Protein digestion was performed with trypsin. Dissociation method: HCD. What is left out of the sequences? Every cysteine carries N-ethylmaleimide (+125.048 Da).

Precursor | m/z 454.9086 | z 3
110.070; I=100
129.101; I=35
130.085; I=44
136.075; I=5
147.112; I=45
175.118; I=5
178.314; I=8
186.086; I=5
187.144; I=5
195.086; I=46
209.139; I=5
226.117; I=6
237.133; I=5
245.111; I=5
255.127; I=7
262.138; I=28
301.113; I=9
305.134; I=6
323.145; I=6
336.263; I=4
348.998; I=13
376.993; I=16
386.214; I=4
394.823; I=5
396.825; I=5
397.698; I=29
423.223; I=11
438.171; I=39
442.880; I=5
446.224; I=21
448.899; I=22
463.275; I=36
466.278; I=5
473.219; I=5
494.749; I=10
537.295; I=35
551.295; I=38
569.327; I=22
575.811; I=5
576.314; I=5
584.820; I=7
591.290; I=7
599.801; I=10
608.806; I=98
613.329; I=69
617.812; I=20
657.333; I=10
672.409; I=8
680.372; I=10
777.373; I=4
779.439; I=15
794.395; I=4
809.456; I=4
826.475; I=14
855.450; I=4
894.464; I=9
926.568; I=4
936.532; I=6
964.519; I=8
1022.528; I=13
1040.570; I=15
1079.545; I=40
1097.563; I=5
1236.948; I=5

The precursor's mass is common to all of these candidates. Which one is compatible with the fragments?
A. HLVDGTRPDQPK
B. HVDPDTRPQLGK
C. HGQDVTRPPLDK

C, which is HGQDVTRPPLDK. Per candidate, the matched b and y ions number 3 for A, 4 for B and 17 for C.

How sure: firm
What each peak is: [(110.07, "imm(H)"), (129.10, "y1-H2O"), (130.09, "y1-NH3"), (147.11, "y1"), (186.09, "internal-GQ"), (195.09, "b2"), (245.11, "y2-NH3"), (262.14, "y2"), (301.11, "internal-GQD"), (305.13, "b3-H2O"), (323.15, "b3"), (397.70, "b7(2+)"), (423.22, "internal-PPLD"), (438.17, "b4"), (446.22, "b8(2+)"), (448.90, "parent-H2O(3+)"), (463.28, "y8(2+)"), (494.75, "b9(2+)"), (551.30, "b10(2+)"), (569.33, "y5"), (575.81, "y10-H2O(2+)"), (576.31, "y10-H2O(2+)+i"), (584.82, "y10(2+)"), (599.80, "b11-H2O(2+)"), (608.81, "b11(2+)"), (613.33, "y11(2+)"), (794.40, "b7"), (809.46, "y7-NH3"), (826.48, "y7"), (1040.57, "y9")]